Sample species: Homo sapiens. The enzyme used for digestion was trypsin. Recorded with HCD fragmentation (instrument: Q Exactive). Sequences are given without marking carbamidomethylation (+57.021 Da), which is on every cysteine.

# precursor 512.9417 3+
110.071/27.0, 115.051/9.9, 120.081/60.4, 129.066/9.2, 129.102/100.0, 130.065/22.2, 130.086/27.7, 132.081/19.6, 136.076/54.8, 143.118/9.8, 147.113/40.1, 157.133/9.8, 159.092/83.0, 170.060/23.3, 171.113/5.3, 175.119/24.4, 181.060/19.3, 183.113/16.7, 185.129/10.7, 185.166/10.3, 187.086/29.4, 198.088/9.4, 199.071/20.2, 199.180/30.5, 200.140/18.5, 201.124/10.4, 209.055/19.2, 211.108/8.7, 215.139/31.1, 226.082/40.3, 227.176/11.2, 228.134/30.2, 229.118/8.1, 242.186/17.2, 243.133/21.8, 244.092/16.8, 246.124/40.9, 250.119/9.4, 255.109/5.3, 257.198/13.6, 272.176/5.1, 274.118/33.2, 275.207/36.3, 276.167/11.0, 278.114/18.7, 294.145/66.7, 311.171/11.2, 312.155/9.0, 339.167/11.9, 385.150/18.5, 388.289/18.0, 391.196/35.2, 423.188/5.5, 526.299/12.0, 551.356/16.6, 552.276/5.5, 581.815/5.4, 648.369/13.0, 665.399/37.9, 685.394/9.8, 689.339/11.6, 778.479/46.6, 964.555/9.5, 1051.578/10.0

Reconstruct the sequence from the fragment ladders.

Taking the precursor at m/z 512.9417 with its charge of 3+, we get a neutral mass of 1535.803 Da.

The y ions, taken from the C-terminus, build up from water plus a proton (19.018):
y1 147.113: +128.095 = K
y2 275.207: +128.094 = K
y3 388.289: +113.082 = L/I
y4 551.356: +163.067 = Y
y5 665.399: +114.043 = N
y6 778.479: +113.080 = L/I
y7 964.555: +186.076 = W
y8 1051.578: +87.023 = S
Last y -> MH+ (whole peptide): 485.23 = an unread stretch

Together the steps give [485.23]SWLNYLKK, with each open stretch written as its mass. L = Leu or Ile.

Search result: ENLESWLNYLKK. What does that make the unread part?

485.23 Da is ENLE, whose residues add up to 485.212.
The whole peptide comes to 1535.798 Da, against 1535.803 measured.

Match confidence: very strong, 99%
Assigned peaks:
129.102,y1-18
130.086,y1-17
136.076,Y immonium
147.113,y1
159.092,W immonium
226.082,b2-18
244.092,b2
257.198,y2-18
275.207,y2
339.167,b3-18
388.289,y3
391.196,int(LNY)
526.299,y8(2+)
551.356,y4
581.815,y9-18(2+)
648.369,y5-17
665.399,y5
778.479,y6
964.555,y7
1051.578,y8